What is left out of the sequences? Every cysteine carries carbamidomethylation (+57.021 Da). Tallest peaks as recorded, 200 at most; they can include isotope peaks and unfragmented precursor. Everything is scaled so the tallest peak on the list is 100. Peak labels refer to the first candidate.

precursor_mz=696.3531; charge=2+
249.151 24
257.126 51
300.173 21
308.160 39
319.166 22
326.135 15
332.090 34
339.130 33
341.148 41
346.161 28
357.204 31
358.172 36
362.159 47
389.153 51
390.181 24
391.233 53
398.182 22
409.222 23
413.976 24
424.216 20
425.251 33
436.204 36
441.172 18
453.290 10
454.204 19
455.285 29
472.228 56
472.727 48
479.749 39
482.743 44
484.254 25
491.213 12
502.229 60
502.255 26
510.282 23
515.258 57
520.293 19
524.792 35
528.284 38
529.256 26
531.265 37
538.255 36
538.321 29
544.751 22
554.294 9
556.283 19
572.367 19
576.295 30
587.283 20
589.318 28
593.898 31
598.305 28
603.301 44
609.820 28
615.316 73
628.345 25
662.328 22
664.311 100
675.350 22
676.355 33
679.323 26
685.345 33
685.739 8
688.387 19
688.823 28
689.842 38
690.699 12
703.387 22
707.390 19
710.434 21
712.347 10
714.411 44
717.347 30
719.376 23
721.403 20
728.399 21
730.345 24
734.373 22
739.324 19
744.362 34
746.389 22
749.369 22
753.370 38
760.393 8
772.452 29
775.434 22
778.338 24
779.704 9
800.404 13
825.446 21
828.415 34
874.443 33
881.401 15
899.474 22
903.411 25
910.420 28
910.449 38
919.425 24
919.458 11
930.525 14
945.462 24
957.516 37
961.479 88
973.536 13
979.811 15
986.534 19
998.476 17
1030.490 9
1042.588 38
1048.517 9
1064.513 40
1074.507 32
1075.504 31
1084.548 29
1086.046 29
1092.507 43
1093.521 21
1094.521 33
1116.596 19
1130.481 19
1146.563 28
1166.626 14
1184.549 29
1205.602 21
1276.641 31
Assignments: 664.311 (y5), 615.316 (b5), 502.229 (b4), 389.153 (b3), 1146.563 (y9-NH3), 728.399 (b6), 825.446 (b7), 986.534 (y8-NH3)
Candidates: {"IDCLLLPSM(+15.99)WK": "90%"}
PTMs: oxidation on M9 | Elemental formula: C63H102N14O17S2 | Calculated mass: 1390.6989 Da | Precursor error: -5.2 ppm | Share of listed intensity explained: 10% | Cleavages seen: 5 of 10 | Source protein: GT1-family glycosyltransferase (CCNA_00469, A0A0H3C3T2) | Protein's organism: Caulobacter vibrioides | Measured neutral mass: 1390.692 Da

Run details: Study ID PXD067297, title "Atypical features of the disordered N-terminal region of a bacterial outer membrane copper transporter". Taxon: Caulobacter vibrioides NA1000. Conditions of this sample: strain: NA1000; medium: PYE. The protease here was trypsin. Mass spectrometer: timsTOF Pro.